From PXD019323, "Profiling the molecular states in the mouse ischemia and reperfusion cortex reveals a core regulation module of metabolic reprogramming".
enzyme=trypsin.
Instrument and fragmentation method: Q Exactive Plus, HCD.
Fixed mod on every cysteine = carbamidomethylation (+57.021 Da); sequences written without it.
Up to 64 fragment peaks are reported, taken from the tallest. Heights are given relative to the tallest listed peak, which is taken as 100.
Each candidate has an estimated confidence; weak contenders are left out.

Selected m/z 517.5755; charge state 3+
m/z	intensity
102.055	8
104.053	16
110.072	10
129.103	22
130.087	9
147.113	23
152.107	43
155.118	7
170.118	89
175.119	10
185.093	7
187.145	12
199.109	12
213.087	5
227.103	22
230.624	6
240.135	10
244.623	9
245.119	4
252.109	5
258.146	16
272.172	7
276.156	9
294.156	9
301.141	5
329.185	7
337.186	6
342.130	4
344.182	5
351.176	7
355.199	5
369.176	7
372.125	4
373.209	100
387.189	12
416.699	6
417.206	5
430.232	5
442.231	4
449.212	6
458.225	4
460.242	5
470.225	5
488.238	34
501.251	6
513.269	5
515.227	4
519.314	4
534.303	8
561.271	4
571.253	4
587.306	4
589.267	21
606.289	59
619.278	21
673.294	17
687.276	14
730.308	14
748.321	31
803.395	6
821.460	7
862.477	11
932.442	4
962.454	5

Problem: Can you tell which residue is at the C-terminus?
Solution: Lysine, K.

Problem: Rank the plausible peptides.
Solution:
#1 KEEMAK[+86.0368]EMDPEK - 90%

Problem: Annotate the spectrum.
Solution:
373.209	y3
488.238	y4
748.321	y6
147.113	y1
129.103	y1-H2O
227.103	int. PE
589.267	b5
619.278	y5
104.053	imm M
258.146	b2
730.308	y6-H2O
387.189	b3
199.109	int. PE-CO
240.135	b2-H2O
130.087	y1-NH3
276.156	y2
244.623	y4++
102.055	imm E
369.176	b3-H2O
185.093	b3-H2O++
803.395	b6
355.199	y3-H2O
344.182	int. K[+86.0368]E
962.454	y7
470.225	y4-H2O
213.087	int. DP
342.130	int. DPE
561.271	a5
571.253	b5-H2O
932.442	b7

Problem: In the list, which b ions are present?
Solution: b2, b3, b5, b6 and b7.

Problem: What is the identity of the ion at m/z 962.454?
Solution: The peak at m/z 962.454 is y7: the last 7 residues (KEMDPEK), charge 1+.

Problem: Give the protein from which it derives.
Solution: Auxilin (Dnajc6, Q80TZ3), residues 833 to 844.